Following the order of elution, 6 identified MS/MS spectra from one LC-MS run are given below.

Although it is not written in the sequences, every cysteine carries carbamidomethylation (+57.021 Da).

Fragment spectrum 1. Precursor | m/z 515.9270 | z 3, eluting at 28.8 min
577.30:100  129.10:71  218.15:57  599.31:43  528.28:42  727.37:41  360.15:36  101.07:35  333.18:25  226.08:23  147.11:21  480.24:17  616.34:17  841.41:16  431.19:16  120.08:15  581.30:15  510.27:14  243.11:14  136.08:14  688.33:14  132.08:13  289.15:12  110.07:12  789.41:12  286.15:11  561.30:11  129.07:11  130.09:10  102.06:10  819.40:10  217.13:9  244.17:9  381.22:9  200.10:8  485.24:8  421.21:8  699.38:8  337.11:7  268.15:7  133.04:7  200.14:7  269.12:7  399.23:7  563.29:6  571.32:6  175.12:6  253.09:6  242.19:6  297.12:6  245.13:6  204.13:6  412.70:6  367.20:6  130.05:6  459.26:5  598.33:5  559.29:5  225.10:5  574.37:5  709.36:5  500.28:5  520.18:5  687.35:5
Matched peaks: y1+ = 147.11 | y2+ = 218.15 | y3+ = 333.18 | y4+ = 480.24 | y5+ = 577.30 | y5++ = 289.15 | y7+ = 819.40 | b2+ = 286.15 | b3+ = 399.23 | b4+ = 528.28 | b5+ = 599.31 | b6+ = 727.37 | b7+ = 841.41 | b7++ = 421.21 | b8++ = 485.24 | y1-H2O+ = 129.10 | y1-NH3+ = 130.09 | y2-H2O+ = 200.14 | y5-H2O+ = 559.29 | y6-H2O+ = 687.35 | y6-NH3+ = 688.33 | b2-NH3+ = 269.12 | b3-H2O+ = 381.22 | b4-H2O+ = 510.27 | b5-H2O+ = 581.30 | b6-H2O+ = 709.36 | b7-NH3++ = 412.70 | a1+ = 102.06 | a4+ = 500.28 | a5+ = 571.32 | a6+ = 699.38 | internal AQ = 200.10 | internal PF-CO = 217.13 | internal QN = 243.11 | internal PF = 245.13 | internal PFD = 360.15 | internal PFDA = 431.19 | imm(Q) = 101.07 | imm(F) = 120.08
Top candidate: ERIEAQNQPFDAK (prob. 99%)
Elemental formula: C66H104N20O23
Calculated mass: 1544.7583 Da
Matched intensity: 78%
Cleavages seen: 11 of 12
Order not fixed by the main ion series: E1-R2

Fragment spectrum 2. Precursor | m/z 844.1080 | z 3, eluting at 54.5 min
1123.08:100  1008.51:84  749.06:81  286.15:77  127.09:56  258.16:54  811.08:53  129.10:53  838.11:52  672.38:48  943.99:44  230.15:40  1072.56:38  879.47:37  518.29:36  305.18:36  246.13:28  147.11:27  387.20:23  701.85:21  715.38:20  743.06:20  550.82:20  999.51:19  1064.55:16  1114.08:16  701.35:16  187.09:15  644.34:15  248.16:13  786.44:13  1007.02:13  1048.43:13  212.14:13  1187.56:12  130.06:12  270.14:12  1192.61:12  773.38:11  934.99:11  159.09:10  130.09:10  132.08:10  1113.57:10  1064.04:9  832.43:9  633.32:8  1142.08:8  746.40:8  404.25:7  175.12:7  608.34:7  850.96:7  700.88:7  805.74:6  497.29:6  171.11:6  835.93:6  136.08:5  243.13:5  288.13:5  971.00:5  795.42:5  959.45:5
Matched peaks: y1+ = 147.11 | y2+ = 248.16 | y3+ = 305.18 | y4+ = 404.25 | y5+ = 518.29 | y6+ = 633.32 | y7+ = 746.40 | y10++ = 550.82 | y11++ = 608.34 | y12++ = 672.38 | y14++ = 786.44 | y15++ = 850.96 | y16++ = 879.47 | y17++ = 943.99 | y18++ = 1008.51 | y19++ = 1072.56 | y19+++ = 715.38 | y20++ = 1123.08 | y20+++ = 749.06 | y21+++ = 811.08 | b2+ = 286.15 | b3+ = 387.20 | b5+ = 644.34 | b6+ = 773.38 | b8+ = 959.45 | b10+ = 1187.56 | b17++ = 1007.02 | b18++ = 1064.04 | b19++ = 1113.57 | b20++ = 1142.08 | b21++ = 1192.61 | y1-H2O+ = 129.10 | y1-NH3+ = 130.09 | y2-H2O+ = 230.15 | y17-H2O++ = 934.99 | y18-H2O++ = 999.51 | y20-H2O++ = 1114.08 | b4-H2O+ = 497.29 | a2+ = 258.16 | precursor-H2O+++ = 838.11 | internal EL = 243.13 | internal WT = 288.13 | imm(W) = 159.09 | b18++ iso1 = 1064.55
Top candidate: VWTKEEGELDKDRVVIDNVGTK (prob. 99%)
Elemental formula: C110H180N30O38
Calculated mass: 2529.3075 Da
Matched intensity: 81%
Cleavages seen: 18 of 21
Order not fixed by the main ion series: L9-D10, R13-V15

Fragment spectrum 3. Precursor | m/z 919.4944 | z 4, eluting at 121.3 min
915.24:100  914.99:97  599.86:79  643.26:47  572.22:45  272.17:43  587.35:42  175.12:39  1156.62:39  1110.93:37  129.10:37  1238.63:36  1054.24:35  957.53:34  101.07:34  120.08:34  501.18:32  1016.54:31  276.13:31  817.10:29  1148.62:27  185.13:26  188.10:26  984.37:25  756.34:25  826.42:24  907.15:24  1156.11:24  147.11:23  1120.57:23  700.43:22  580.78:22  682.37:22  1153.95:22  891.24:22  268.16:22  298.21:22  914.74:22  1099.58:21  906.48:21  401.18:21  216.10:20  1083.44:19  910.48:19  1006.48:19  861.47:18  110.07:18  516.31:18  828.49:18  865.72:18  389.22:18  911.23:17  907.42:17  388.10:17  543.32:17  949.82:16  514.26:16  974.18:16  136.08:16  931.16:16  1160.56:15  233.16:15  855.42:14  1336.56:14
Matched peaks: y1+ = 175.12 | y4+ = 516.31 | y5+ = 587.35 | y6+ = 700.43 | y7+ = 828.49 | y8+ = 957.53 | y9++ = 543.32 | y10++ = 599.86 | y19++ = 1099.58 | y20++ = 1156.11 | y26+++ = 1016.54 | y27+++ = 1054.24 | y29+++ = 1110.93 | b2+ = 216.10 | b4+ = 401.18 | b5+ = 514.26 | b12++ = 682.37 | b22++ = 1238.63 | b24+++ = 906.48 | a2+ = 188.10 | precursor-H2O++++ = 914.74 | precursor-NH3++++ = 914.99 | internal AL = 185.13 | internal LAI = 298.21 | imm(Q) = 101.07 | imm(H) = 110.07 | precursor-NH3++++ iso1 = 915.24 | y20++ iso1 = 1156.62
Top candidate: NTQGILKETQLHLDDALRGQEDLKEQLAIVER picked at isotope +1 (prob. 90%)
Elemental formula: C157H265N47O54
Calculated mass: 3672.9435 Da
Matched intensity: 53%
Cleavages seen: 15 of 31
Order not fixed by the main ion series: N1-T2, K7-H12, D14-D22, I29-E31

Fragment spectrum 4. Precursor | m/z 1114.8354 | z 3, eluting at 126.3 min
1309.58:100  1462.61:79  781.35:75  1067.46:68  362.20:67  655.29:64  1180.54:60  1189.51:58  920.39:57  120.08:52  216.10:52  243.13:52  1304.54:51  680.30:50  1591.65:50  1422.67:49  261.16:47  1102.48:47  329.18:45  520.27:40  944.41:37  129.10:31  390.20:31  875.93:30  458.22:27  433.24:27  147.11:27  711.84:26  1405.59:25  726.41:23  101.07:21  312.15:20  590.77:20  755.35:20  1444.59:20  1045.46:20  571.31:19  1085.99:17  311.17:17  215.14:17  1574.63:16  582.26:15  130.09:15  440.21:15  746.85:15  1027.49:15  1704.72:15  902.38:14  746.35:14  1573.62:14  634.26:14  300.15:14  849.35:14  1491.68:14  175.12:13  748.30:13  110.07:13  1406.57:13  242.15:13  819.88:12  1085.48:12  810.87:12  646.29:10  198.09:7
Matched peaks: y1+ = 147.11 | y2+ = 261.16 | y3+ = 362.20 | y4+ = 433.24 | y5+ = 520.27 | y6+ = 680.30 | y7+ = 781.35 | y8+ = 944.41 | y9+ = 1045.46 | y10+ = 1102.48 | y11+ = 1189.51 | y12+ = 1304.54 | y13+ = 1405.59 | y14+ = 1462.61 | y15+ = 1591.65 | y16+ = 1704.72 | b5+ = 634.26 | b6+ = 748.30 | b7+ = 849.35 | b8+ = 920.39 | b9+ = 1067.46 | b10+ = 1180.54 | b10++ = 590.77 | b11+ = 1309.58 | b11++ = 655.29 | b12+ = 1422.67 | b12++ = 711.84 | b13++ = 755.35 | b15++ = 875.93 | y1-H2O+ = 129.10 | y1-NH3+ = 130.09 | y14-H2O+ = 1444.59 | y15-NH3+ = 1574.63 | b8-H2O+ = 902.38 | b10-NH3++ = 582.26 | b11-H2O++ = 646.29 | b13-H2O+ = 1491.68 | b13-H2O++ = 746.35 | b14-NH3++ = 810.87 | internal NT-H2O = 198.09 | internal LE-CO = 215.14 | internal NT = 216.10 | internal QL = 242.15 | internal LE = 243.13 | internal LEG = 300.15 | internal ISQ-H2O = 311.17 | internal ISQ = 329.18 | internal FLE = 390.20 | internal EISQ = 458.22 | imm(Q) = 101.07 | imm(H) = 110.07 | imm(F) = 120.08 | b13-H2O++ iso1 = 746.85
Top candidate: FSFHDNTAFLEISQLEGTDSGTYTCSATNK picked at isotope +1 (prob. 90%)
Elemental formula: C144H213N37O53S
Calculated mass: 3340.4830 Da
Matched intensity: 91%
Cleavages seen: 25 of 29
Order not fixed by the main ion series: F1-D5

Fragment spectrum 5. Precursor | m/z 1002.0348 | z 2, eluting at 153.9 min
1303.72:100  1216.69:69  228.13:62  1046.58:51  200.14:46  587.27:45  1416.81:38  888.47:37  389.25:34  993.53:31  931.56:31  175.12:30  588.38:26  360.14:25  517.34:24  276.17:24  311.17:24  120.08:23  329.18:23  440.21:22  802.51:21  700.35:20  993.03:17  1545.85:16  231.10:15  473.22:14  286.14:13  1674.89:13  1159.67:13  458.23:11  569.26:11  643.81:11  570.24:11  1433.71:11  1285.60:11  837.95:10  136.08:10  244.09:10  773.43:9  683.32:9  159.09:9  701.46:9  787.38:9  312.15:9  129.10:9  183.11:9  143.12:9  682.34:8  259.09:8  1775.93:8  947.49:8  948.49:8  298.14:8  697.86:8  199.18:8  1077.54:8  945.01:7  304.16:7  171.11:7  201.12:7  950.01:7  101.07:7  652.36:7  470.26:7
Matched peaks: y1+ = 175.12 | y2+ = 276.17 | y3+ = 389.25 | y4+ = 517.34 | y5+ = 588.38 | y6+ = 701.46 | y7+ = 802.51 | y8+ = 931.56 | y9+ = 1046.58 | y10+ = 1159.67 | y11+ = 1216.69 | y12+ = 1303.72 | y12++ = 652.36 | y13+ = 1416.81 | y14+ = 1545.85 | y14++ = 773.43 | y15+ = 1674.89 | y15++ = 837.95 | y16+ = 1775.93 | y16++ = 888.47 | y17++ = 945.01 | b2+ = 228.13 | b3+ = 329.18 | b4+ = 458.23 | b5+ = 587.27 | b6+ = 700.35 | b7+ = 787.38 | b3-H2O+ = 311.17 | b3-NH3+ = 312.15 | b4-H2O+ = 440.21 | b5-H2O+ = 569.26 | b5-NH3+ = 570.24 | b6-H2O+ = 682.34 | b6-NH3+ = 683.32 | a2+ = 200.14 | precursor-H2O++ = 993.03 | precursor-NH3++ = 993.53 | internal GL-CO = 143.12 | internal GL = 171.11 | internal LS-H2O = 183.11 | internal LS = 201.12 | internal TE = 231.10 | internal EE = 259.09 | internal GLD = 286.14 | internal TEE = 360.14 | internal LTEE = 473.22
Top candidate: NLTEELSGLDETIAKLTR (prob. 99%)
Elemental formula: C85H147N23O32
Calculated mass: 2002.0582 Da
Matched intensity: 86%
Cleavages seen: 17 of 17
Order not fixed by the main ion series: none

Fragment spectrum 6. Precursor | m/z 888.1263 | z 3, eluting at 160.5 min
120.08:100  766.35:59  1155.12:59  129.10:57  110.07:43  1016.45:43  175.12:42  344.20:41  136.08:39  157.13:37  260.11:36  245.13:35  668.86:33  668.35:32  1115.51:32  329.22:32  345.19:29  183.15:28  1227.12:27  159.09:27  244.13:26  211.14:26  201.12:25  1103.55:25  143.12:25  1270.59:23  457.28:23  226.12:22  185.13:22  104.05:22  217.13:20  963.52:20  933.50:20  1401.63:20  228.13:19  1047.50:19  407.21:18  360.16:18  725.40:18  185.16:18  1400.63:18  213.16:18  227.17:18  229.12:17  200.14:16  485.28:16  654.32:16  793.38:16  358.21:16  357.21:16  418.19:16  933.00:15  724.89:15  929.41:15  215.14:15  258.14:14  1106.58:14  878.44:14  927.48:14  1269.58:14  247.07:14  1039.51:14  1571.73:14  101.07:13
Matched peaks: y1+ = 175.12 | y3+ = 407.21 | y6+ = 766.35 | y7+ = 929.41 | y8+ = 1016.45 | y9+ = 1115.51 | y20++ = 1103.55 | b2+ = 211.14 | b3+ = 358.21 | b4+ = 457.28 | b13++ = 668.35 | b14++ = 724.89 | a2+ = 183.15 | internal PFV = 344.20 | imm(M) = 104.05 | imm(H) = 110.07 | imm(F) = 120.08 | imm(Y) = 136.08 | b13++ iso1 = 668.86 | b14++ iso1 = 725.40
Top candidate: IPFVLSANLHGGELVVSYPFDMTR (prob. 90%)
Elemental formula: C123H188N30O34S
Calculated mass: 2661.3625 Da
Matched intensity: 41%
Cleavages seen: 11 of 23
Order not fixed by the main ion series: I1-P2, L5-E13, P19-D21, M22-T23

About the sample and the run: Sample: Homo sapiens. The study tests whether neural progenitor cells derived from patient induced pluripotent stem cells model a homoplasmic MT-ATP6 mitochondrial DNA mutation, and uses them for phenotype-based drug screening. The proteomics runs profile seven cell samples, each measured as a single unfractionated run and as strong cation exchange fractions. The sample: method: strong cation exchange fractionation; extract: strong cation exchange peptide fraction; fraction: SCX fraction X. Cleaved with trypsin. Fragmentation technique: HCD.